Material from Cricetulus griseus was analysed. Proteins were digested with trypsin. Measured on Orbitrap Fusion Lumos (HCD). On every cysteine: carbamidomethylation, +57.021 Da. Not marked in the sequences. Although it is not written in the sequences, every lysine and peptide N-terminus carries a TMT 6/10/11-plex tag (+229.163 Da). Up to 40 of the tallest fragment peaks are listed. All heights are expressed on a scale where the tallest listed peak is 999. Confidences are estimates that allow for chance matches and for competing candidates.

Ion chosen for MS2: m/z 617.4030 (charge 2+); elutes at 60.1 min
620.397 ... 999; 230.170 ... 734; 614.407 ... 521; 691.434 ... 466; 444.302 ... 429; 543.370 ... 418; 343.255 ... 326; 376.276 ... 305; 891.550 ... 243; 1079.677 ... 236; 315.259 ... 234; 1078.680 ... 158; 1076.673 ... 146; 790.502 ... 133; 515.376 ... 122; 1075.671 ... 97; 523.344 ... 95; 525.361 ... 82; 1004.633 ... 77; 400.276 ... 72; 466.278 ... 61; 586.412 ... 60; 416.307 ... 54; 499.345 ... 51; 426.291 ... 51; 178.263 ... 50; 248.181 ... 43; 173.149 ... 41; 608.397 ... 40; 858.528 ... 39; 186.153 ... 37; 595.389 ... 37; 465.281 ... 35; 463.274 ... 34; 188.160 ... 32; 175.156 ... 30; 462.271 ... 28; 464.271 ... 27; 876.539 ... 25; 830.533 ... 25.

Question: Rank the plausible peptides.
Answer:
1) LTVAPFK - very strong

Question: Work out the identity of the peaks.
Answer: 620.397 is y3 | 230.170 is whole tag | 614.407 is b4 | 691.434 is y4 | 444.302 is b2 | 543.370 is b3 | 343.255 is b1 | 376.276 is y1 | 891.550 is y6 | 315.259 is a1 | 790.502 is y5 | 515.376 is a3 | 523.344 is y2 | 525.361 is b3-H2O | 586.412 is a4 | 416.307 is a2 | 426.291 is b2-H2O | 608.397 is parent-H2O 2+ | 858.528 is b6 | 830.533 is a6

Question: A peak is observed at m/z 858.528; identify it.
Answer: m/z: 858.528 | Ion: b6 | Description: the first 6 residues (LTVAPF), charge 1+

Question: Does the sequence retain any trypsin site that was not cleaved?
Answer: None were missed.

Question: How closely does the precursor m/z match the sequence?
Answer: The calculated m/z equals 617.4022; accordingly, the error equals +1.3 ppm.